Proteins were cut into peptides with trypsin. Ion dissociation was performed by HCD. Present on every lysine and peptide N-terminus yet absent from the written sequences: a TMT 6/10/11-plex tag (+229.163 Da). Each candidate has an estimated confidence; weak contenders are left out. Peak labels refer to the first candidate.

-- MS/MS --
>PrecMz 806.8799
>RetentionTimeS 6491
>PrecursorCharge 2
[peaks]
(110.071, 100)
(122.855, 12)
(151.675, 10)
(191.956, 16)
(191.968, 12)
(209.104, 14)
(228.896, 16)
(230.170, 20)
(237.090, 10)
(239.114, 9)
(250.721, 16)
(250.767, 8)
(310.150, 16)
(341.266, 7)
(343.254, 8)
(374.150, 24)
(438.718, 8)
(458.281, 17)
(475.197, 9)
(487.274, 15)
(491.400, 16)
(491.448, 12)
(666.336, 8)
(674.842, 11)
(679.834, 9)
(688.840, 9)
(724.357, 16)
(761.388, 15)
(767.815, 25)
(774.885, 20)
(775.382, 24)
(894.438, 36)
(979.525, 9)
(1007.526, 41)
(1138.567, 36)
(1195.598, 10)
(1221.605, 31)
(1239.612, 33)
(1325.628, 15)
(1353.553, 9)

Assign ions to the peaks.
237.090 → y2
374.150 → y3
475.197 → y4
343.254 → b1
458.281 → b2
894.438 → b6
1007.526 → b7
1138.567 → b8
1239.612 → b9
688.840 → b10++
724.357 → b11++
310.150 → y3-CH4SO
1221.605 → b9-H2O
679.834 → b10-H2O++
979.525 → a7
774.885 → p-CH4SO++
209.104 → internal-HA
239.114 → internal-TH
110.071 → Imm-H
230.170 → whole tag
775.382 → p-CH4SO++ iso1

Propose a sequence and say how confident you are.
LDYGESLMTHAM[+15.9949]
Confidence: high, 99%
Next best: none

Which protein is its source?
Aminopeptidase (CYJ91_13175, A0AAP8IZ23), residues 355 to 366; the same sequence is also encoded elsewhere (other genes: 2).

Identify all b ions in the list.
b1, b2, b6, b7, b8, b9, b10 and b11.